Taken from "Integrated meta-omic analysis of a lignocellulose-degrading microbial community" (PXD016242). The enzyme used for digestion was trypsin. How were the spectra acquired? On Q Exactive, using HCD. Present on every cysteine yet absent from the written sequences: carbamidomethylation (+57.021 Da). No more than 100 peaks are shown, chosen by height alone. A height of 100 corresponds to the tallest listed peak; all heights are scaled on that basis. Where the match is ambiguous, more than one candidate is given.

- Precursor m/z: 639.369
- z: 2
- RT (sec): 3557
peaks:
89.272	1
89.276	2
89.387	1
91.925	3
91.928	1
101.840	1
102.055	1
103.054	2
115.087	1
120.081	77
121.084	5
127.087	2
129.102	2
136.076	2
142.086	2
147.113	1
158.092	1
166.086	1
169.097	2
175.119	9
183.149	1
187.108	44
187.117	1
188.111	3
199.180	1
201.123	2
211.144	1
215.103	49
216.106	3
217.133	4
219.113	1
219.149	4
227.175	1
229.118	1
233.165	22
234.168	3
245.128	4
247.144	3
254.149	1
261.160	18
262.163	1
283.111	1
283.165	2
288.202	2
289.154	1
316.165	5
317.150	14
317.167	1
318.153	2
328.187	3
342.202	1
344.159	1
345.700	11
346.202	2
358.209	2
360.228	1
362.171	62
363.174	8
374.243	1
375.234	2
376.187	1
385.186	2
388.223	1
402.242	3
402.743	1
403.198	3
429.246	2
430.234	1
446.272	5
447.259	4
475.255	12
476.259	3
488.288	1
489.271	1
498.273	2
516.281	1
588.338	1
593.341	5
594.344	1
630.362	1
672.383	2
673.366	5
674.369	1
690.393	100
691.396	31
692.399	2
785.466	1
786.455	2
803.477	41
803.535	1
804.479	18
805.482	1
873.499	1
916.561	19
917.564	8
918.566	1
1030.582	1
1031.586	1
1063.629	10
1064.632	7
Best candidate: DVFILPFASIR
Estimated confidence: 0.99
Mods: none
Matched intensity: 91%
Cleavages seen: 9 of 10
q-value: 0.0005
Source protein: Putative carbonic anhydrase (paaY, B5Y950)
Location: 33-43
Measured neutral mass: 1276.723 Da
Assignments: 175.119 (y1) | 288.202 (y2) | 375.234 (y3) | 446.272 (y4) | 593.341 (y5) | 690.393 (y6) | 345.700 (y6 2+) | 803.477 (y7) | 402.242 (y7 2+) | 916.561 (y8) | 1063.629 (y9) | 215.103 (b2) | 362.171 (b3) | 475.255 (b4) | 588.338 (b5) | 158.092 (y1-NH3) | 358.209 (y3-NH3) | 429.246 (y4-NH3) | 672.383 (y6-H2O) | 673.366 (y6-NH3) | 785.466 (y7-H2O) | 786.455 (y7-NH3) | 344.159 (b3-H2O) | 187.108 (a2) | 447.259 (a4) | 630.362 (precursor-H2O 2+) | 183.149 (internal-LP-CO) | 199.180 (internal-IL-CO) | 201.123 (internal-SI) | 211.144 (internal-LP) | 217.133 (internal-PF-CO) | 219.113 (internal-FA) | 219.149 (internal-VF-CO) | 227.175 (internal-IL) | 233.165 (internal-FI-CO) | 245.128 (internal-PF) | 247.144 (internal-VF) | 261.160 (internal-FI) | 316.165 (internal-PFA) | 360.228 (internal-VFI) | 374.243 (internal-FIL) | 403.198 (internal-PFAS) | 516.281 (internal-PFASI) | 120.081 (imm. F) | 121.084 (imm. F isotope) | 188.111 (a2 isotope) | 216.106 (b2 isotope) | 234.168 (internal-FI-CO isotope) | 262.163 (internal-FI isotope) | 317.167 (internal-PFA isotope) | 346.202 (y6 2+ isotope) | 363.174 (b3 isotope) | 402.743 (y7 2+ isotope) | 476.259 (b4 isotope) | 594.344 (y5 isotope) | 674.369 (y6-NH3 isotope) | 691.396 (y6 isotope) | 692.399 (y6 2nd isotope) | 804.479 (y7 isotope) | 805.482 (y7 2nd isotope) | 917.564 (y8 isotope) | 918.566 (y8 2nd isotope) | 1064.632 (y9 isotope)